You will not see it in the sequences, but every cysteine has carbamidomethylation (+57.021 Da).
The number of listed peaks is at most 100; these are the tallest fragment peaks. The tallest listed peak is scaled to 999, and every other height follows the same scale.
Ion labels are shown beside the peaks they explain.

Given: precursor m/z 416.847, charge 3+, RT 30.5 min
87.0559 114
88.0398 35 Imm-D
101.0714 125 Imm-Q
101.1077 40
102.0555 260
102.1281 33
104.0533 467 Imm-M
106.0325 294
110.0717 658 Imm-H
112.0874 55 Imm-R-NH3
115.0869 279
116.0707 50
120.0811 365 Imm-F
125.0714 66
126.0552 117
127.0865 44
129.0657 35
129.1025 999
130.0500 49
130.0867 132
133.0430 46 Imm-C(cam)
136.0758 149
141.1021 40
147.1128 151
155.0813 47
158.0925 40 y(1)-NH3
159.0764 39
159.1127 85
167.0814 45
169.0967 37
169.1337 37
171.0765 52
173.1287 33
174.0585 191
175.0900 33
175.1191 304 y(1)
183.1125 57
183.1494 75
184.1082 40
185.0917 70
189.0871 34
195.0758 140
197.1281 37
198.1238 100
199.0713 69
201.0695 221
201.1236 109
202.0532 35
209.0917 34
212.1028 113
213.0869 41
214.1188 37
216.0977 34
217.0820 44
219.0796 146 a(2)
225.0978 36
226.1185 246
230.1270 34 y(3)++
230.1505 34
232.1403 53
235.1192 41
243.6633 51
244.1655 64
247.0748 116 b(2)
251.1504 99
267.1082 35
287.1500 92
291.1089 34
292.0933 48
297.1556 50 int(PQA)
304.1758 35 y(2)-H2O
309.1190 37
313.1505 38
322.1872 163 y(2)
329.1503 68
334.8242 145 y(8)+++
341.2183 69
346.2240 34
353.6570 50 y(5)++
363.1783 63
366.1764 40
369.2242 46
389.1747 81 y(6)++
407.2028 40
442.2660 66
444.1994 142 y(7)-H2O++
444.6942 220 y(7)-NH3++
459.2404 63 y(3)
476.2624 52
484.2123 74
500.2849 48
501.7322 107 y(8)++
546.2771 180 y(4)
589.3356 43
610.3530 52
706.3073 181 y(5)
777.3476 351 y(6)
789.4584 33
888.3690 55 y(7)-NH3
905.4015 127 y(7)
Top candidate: MDPQACSHFR (prob. 99%)
Elemental formula: C51H77N17O16S2
Cleavages seen: 8 of 9
Observed mass: 1247.519 Da
Residues whose order the peaks leave open: M1-D2

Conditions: Source species: Homo sapiens. Experimental condition: material: colon mucosa biopsy (sigmoid); clinical group: ulcerative colitis (non-inflamed tissue); method: nanoLC C18, Q Exactive Plus, positive DDA, label-free. MS/MS fragmentation: HCD.